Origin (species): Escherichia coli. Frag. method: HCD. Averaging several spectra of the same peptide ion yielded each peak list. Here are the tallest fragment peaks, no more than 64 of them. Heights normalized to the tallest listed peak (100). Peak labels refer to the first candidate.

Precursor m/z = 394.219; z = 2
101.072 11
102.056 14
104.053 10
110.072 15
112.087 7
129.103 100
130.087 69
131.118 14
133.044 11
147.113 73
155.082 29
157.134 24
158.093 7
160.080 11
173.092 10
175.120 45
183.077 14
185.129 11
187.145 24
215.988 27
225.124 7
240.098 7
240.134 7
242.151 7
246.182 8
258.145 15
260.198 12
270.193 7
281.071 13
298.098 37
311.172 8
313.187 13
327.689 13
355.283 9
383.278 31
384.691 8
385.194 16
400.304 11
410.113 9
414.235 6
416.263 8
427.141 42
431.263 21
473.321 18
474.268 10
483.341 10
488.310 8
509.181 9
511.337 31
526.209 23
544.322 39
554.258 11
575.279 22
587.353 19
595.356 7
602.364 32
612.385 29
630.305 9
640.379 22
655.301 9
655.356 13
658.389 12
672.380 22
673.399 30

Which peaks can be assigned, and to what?
147.113 = y1, 246.182 = y2, 431.263 = y4, 587.353 = y6, 658.389 = y7, 129.103 = y1-H2O, 130.087 = y1-NH3, 414.235 = y4-NH3, 183.077 = b2-H2O, 240.098 = b3-H2O, 102.056 = a1, 173.092 = a2

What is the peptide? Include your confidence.
EAGVNAVK
Confidence: very high

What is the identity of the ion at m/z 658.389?
You are looking at y7 at m/z 658.389, which corresponds to the last 7 residues (AGVNAVK), charge 1+.

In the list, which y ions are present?
y1, y2, y4, y6 and y7.